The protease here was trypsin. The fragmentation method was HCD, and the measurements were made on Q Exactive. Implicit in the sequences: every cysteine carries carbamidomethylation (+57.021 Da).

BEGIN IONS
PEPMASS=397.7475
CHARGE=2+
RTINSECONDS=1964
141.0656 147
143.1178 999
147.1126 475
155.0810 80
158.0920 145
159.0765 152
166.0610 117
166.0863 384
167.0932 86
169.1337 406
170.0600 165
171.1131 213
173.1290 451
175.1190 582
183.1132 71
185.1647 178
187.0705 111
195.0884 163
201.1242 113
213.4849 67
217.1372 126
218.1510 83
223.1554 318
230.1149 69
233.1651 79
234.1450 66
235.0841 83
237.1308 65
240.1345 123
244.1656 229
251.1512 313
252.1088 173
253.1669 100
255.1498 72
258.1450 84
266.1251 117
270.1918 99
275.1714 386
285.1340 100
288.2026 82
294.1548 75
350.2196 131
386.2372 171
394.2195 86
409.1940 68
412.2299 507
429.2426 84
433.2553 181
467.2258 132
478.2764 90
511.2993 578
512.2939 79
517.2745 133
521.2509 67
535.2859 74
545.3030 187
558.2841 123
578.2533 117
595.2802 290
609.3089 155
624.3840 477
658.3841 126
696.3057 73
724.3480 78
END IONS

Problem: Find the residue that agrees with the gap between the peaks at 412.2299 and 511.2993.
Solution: The gap comes to 99.0694. The residue that fits is valine (V), residue mass 99.0684.

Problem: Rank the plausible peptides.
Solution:
1. GLIVHGAK, probability 0.99

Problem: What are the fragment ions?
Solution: y1 at 147.1126; y2 at 218.1510; y3 at 275.1714; y4 at 412.2299; y5 at 511.2993; y6 at 624.3840; b2 at 171.1131; y2-17 at 201.1242; y3-17 at 258.1450; y4-18 at 394.2195; a2 at 143.1178; int(HGA) at 266.1251; int(VHG) at 294.1548; int(IVH) at 350.2196

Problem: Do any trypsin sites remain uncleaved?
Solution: Missed sites: 0.